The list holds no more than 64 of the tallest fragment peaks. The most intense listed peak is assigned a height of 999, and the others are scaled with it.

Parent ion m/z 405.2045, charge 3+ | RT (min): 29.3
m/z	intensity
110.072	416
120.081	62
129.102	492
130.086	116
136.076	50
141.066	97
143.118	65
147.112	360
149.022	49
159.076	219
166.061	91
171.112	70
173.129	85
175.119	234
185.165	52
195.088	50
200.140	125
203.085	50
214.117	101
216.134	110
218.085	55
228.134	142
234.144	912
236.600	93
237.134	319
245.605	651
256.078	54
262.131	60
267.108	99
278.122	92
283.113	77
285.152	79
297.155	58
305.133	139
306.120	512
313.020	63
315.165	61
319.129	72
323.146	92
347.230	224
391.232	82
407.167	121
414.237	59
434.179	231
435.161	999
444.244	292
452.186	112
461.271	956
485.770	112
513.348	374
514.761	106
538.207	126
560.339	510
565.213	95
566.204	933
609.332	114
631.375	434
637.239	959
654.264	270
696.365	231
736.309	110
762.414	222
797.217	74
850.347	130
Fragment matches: 110.072 [Imm-H], 129.102 [y1-H2O+], 130.086 [y1-NH3+], 143.118 [internal AV-CO], 147.112 [y1+], 171.112 [internal AV], 195.088 [internal GH], 200.140 [internal NL-CO], 203.085 [internal MA], 214.117 [internal VN], 216.134 [y2-H2O+], 218.085 [b4-NH3++], 228.134 [internal NL], 234.144 [y2+], 267.108 [internal HE], 283.113 [b5-H2O++], 285.152 [internal AVN], 297.155 [internal NLS-H2O], 305.133 [b3-H2O+], 306.120 [b3-NH3+], 315.165 [internal NLS], 323.146 [b3+], 347.230 [y3+], 414.237 [internal VNLS], 434.179 [b4-H2O+], 435.161 [b4-NH3+], 444.244 [y4-NH3+], 452.186 [b4+], 461.271 [y4+], 514.761 [y9++], 560.339 [y5+], 565.213 [b5-H2O+], 566.204 [b5-NH3+], 631.375 [y6+], 637.239 [b6-NH3+], 654.264 [b6+], 736.309 [b7-NH3+], 762.414 [y7+], 850.347 [b8-NH3+]
Suggested sequence: QGHEMAVNLSK [very strong]
Modifications: none | Calculated mass: 1212.5921 Da | Cleavages seen: 9 of 10 | Source protein: Translation initiation factor eIF2B subunit beta (EIF2B2, P49770) | Location: 199-209 | Species: Homo sapiens | Neutral mass: 1212.592 Da | Residues whose order the peaks leave open: Q1-G2

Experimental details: Organism(s): Homo sapiens. The technique used to fragment the peptides was HCD.